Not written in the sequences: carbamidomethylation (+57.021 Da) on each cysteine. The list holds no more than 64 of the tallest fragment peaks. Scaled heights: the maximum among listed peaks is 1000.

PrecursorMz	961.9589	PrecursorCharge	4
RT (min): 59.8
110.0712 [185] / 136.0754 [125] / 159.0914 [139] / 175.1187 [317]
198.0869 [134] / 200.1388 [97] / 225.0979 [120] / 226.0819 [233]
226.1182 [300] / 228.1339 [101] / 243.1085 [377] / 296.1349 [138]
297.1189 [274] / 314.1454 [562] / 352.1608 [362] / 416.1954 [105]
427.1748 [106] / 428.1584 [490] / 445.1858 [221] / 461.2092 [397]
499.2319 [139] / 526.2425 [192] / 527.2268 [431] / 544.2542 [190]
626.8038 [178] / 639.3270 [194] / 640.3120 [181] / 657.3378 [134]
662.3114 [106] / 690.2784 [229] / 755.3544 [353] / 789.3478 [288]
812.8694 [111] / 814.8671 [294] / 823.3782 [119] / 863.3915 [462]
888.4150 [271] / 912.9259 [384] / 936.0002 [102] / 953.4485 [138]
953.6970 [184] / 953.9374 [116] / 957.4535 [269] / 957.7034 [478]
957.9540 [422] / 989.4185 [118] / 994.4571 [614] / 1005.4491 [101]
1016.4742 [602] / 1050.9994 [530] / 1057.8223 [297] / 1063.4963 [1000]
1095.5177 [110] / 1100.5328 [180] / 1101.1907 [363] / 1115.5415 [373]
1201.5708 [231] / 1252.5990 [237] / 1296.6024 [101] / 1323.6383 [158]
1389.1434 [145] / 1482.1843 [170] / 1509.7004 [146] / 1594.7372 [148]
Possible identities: unassigned

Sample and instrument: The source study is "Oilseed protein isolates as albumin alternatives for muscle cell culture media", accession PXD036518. Experimental condition: organism: Brassica napus; material: rapeseed protein isolate; extract: alkaline extraction, acid precipitation, soluble at pH 7.2, ultrafiltration 3 kDa. The peptides result from digestion with trypsin. MS2 spectra: HCD, acquired on Orbitrap Exploris 480.